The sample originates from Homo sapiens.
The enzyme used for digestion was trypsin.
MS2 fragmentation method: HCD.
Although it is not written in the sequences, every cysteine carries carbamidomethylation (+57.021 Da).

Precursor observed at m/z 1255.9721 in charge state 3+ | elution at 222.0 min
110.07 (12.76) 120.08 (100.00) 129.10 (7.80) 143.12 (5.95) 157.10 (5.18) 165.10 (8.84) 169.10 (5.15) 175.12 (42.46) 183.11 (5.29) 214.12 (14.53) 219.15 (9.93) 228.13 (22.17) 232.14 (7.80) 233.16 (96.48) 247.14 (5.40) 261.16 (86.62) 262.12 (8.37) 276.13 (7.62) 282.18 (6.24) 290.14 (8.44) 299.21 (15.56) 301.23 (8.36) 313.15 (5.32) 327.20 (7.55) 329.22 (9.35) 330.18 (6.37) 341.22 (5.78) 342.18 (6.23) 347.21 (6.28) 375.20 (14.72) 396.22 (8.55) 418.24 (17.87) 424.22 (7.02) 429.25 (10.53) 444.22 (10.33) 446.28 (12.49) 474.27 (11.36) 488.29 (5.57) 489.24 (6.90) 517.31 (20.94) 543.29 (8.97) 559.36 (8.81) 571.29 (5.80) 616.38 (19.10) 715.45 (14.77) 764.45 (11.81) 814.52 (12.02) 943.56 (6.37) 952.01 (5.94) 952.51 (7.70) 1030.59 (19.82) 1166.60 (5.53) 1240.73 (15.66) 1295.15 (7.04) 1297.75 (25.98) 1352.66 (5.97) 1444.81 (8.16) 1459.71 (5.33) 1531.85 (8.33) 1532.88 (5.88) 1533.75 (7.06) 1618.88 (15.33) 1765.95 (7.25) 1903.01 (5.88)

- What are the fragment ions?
  - 175.12: y1 +R
- 290.14: y2 +D
- 418.24: y3 +K
- 517.31: y4 +V
- 616.38: y5 +V
- 715.45: y6 +V
- 814.52: y7 +V
- 943.56: y8 +E
- 1030.59: y9 +S
- 1240.73: y11 +PI
- 1297.75: y12 +G
- 1444.81: y13 +F
- 1531.85: y14 +S
- 1618.88: y15 +S
- 1765.95: y16 +F
- 1903.01: y17 +H
- 952.01: y17(2+)
- 1459.71: y26(2+)
- 261.16: b2 +LF
- 474.27: b5 +VGG
- 233.16: a2
- 446.28: a5
- 129.10: int VG-CO
- 157.10: int VG
- 214.12: int VGG
- 219.15: int FV-CO
- 228.13: int LN
- 247.14: int FV
- 262.12: int NF
- 327.20: int VGGL
- 342.18: int GGLN
- 375.20: int LNF
- 110.07: immonium H
- 120.08: immonium F
- 952.51: y17(2+) isotope

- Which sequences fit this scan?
  LFVGGLNFNTDEQALEDHFSSFGPISEVVVVKDR, probability 90%

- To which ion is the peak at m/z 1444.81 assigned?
  The peak at m/z 1444.81 comes from y13, that is, the last 13 residues (FGPISEVVVVKDR), charge 1+.

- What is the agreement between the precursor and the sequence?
  Error in ppm: +6.9 (calculated m/z 1255.9635).

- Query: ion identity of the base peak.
  m/z 120.08 is assigned as immonium F, that is, the immonium ion of phenylalanine.

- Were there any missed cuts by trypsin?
  The chain stayed uncut after K32, which makes 1.